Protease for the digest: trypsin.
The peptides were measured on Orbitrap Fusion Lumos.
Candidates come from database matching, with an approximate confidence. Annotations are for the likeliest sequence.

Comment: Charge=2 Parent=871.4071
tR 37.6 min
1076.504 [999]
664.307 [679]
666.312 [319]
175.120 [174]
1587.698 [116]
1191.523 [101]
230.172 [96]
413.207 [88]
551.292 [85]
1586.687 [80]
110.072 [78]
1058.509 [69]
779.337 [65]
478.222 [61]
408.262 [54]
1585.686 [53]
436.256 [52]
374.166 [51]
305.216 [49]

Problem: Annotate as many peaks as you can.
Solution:
- 175.120: y1
- 305.216: tag ion
- 374.166: y3-NH3
- 408.262: a1
- 413.207: int DPTV
- 436.256: b1
- 478.222: y4
- 551.292: b2
- 664.307: y5
- 666.312: b3
- 779.337: y6
- 1058.509: y9-H2O
- 1076.504: y9
- 1191.523: y10

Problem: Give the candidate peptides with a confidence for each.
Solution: (+304.21)-MDDPTVDWSSER (99%)

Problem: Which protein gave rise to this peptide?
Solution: Eukaryotic peptide chain release factor GTP-binding subunit ERF3B (Gspt2, Q149F3), residues 355 to 366.

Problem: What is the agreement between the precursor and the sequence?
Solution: The computed m/z is 871.4048; the error is therefore +2.7 ppm.

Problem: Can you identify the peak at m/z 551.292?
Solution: It is b2 at m/z 551.292: the first 2 residues (MD), charge 1+.

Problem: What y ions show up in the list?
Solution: y1, y4, y5, y6, y9 and y10.